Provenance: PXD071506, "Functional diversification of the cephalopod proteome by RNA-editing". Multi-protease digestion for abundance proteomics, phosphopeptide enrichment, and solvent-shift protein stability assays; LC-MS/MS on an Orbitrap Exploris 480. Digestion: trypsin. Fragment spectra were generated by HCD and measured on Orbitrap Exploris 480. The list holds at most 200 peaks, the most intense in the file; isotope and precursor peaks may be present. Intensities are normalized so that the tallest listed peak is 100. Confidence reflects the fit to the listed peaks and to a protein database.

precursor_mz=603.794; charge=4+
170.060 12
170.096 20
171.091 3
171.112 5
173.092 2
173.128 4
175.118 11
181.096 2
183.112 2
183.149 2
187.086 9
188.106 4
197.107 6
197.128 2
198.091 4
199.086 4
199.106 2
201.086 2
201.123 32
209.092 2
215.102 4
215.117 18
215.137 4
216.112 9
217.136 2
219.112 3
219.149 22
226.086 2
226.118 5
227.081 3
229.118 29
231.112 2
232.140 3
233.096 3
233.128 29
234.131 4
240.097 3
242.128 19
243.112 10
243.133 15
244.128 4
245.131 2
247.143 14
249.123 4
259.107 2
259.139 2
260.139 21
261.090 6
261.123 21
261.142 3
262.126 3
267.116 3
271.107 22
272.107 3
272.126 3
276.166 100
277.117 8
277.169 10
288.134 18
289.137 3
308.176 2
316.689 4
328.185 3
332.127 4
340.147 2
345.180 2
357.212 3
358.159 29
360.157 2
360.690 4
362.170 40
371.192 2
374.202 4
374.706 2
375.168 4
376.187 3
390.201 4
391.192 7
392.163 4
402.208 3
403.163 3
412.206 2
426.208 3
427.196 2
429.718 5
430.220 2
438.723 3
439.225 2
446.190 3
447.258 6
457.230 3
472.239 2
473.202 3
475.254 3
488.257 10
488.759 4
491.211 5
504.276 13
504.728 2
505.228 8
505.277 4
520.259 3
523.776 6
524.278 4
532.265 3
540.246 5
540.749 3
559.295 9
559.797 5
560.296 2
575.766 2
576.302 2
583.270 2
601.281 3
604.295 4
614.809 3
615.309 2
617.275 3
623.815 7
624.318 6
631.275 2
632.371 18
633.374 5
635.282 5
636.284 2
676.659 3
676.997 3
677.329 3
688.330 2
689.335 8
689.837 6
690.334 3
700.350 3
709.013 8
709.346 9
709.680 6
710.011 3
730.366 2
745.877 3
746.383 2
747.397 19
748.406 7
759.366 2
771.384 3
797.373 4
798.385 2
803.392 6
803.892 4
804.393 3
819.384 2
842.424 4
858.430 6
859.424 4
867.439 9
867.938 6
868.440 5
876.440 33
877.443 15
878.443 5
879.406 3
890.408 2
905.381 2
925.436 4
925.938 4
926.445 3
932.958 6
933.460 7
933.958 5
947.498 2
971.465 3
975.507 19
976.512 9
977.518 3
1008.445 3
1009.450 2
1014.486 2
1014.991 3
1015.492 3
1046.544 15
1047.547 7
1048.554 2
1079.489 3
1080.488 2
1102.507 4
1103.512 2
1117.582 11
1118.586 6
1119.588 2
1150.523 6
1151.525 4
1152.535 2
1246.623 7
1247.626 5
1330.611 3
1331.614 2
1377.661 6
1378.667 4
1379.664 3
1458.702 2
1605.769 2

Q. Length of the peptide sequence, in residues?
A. 20 residues in total.

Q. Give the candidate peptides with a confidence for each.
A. WTPYMKDIMEAAVEDKLDTR, probability 99%

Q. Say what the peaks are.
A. 171.112 (AV internal), 173.092 (EA-CO internal), 175.118 (y1), 181.096 (TP-H2O internal), 199.106 (TP internal), 201.086 (EA internal), 201.123 (DI-CO internal), 217.136 (IM-CO internal), 229.118 (DI internal), 233.096 (ME-CO internal), 233.128 (PY-CO internal), 234.131 (PY-CO internal isotope), 244.128 (y4-NH3++), 245.131 (IM internal), 259.139 (y2-NH3), 260.139 (a2), 261.090 (ME internal), 261.123 (PY internal), 261.142 (a2 isotope), 262.126 (PY internal isotope), 276.166 (y2), 277.169 (y2 isotope), 288.134 (b2), 289.137 (b2 isotope), 308.176 (y5-NH3++), 316.689 (y5++), 332.127 (MEA internal), 357.212 (KDI internal), 360.157 (DIM internal), 362.170 (TPY internal), 371.192 (EAAV internal), 374.202 (y6++), 374.706 (y6++ isotope), 375.168 (MKD internal), 391.192 (y3), 392.163 (PYM internal), 403.163 (MEAA internal), 429.718 (y7-H2O++), 430.220 (y7-H2O++ isotope), 438.723 (y7++), 439.225 (y7++ isotope), 472.239 (VEDK internal), 488.257 (y8++), 488.759 (y8++ isotope), 504.276 (y4), 505.277 (y4 isotope), 520.259 (PYMK internal), 523.776 (y9++), 524.278 (y9++ isotope), 559.295 (y10++), 559.797 (y10++ isotope), 560.296 (y10++ 2nd isotope), 614.809 (y11-H2O++), 615.309 (y11-H2O++ isotope), 623.815 (y11++), 624.318 (y11++ isotope), 632.371 (y5), 633.374 (y5 isotope), 635.282 (PYMKD internal), 636.284 (PYMKD internal isotope), 676.659 (y17+++), 676.997 (y17+++ isotope), 677.329 (y17+++ 2nd isotope), 689.335 (y12++), 689.837 (y12++ isotope), 690.334 (y12++ 2nd isotope), 709.013 (y18+++), 709.346 (y18+++ isotope), 709.680 (y18+++ 2nd isotope), 710.011 (y18+++ 3rd isotope), 730.366 (y6-NH3), 745.877 (y13++), 746.383 (y13++ isotope), 747.397 (y6), 748.406 (y6 isotope), 803.392 (y14++), 803.892 (y14++ isotope), 804.393 (y14++ 2nd isotope), 858.430 (y7-H2O), 867.439 (y15++), 867.938 (y15++ isotope), 868.440 (y15++ 2nd isotope), 876.440 (y7), 877.443 (y7 isotope), 878.443 (y7 2nd isotope), 905.381 (b7-NH3), 932.958 (y16++), 933.460 (y16++ isotope), 933.958 (y16++ 2nd isotope), 975.507 (y8), 976.512 (y8 isotope), 977.518 (y8 2nd isotope), 1014.486 (y17++), 1014.991 (y17++ isotope), 1015.492 (y17++ 2nd isotope), 1046.544 (y9), 1047.547 (y9 isotope), 1048.554 (y9 2nd isotope), 1117.582 (y10), 1118.586 (y10 isotope), 1119.588 (y10 2nd isotope), 1246.623 (y11), 1247.626 (y11 isotope), 1377.661 (y12), 1378.667 (y12 isotope), 1379.664 (y12 2nd isotope), 1605.769 (y14)

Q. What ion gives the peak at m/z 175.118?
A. The peak at m/z 175.118 is y1: the last residue (R), charge 1+.